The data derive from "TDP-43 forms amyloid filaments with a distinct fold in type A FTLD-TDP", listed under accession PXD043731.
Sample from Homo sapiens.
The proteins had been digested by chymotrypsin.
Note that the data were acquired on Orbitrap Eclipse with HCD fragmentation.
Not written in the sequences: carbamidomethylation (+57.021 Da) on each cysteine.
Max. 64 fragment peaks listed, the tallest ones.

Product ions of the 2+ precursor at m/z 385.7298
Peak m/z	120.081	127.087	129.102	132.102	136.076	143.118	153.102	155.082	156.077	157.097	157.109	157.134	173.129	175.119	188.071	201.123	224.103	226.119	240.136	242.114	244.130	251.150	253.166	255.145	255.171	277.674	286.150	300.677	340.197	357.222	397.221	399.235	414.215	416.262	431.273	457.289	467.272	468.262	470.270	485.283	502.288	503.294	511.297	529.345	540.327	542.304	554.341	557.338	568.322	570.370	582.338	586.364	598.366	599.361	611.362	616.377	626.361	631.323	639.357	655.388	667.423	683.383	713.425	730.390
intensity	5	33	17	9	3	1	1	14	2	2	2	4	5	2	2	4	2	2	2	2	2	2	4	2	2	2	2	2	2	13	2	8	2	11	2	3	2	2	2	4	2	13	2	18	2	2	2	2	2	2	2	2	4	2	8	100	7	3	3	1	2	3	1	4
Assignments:
y1 +L	132.102
y4 +RGA	416.262
y5 +I	529.345
y6 +S	616.377
y7 +P	713.425
y7^2+	357.222
b2 +GP	155.082
b3 +S	242.114
b5 +IR	511.297
b6 +G	568.322
b7 +A	639.357
y4-NH3	399.235
y6-H2O	598.366
b3-H2O	224.103
a2	127.087
a6	540.327
a7	611.362
int. SI-CO	173.129
int. SI	201.123
int. PSIRGA	582.338
Suggested sequence: GPSIRGAL (almost certain, 99%)
Modifications: none | Chemical formula: C33H59N11O10 | Monoisotopic mass: 769.4446 Da | Mass error: +0.5 ppm | Cleavages seen: 7 of 7 | Species: Homo sapiens | Neutral mass: 769.445 Da | Cleavage: one end was not made by the enzyme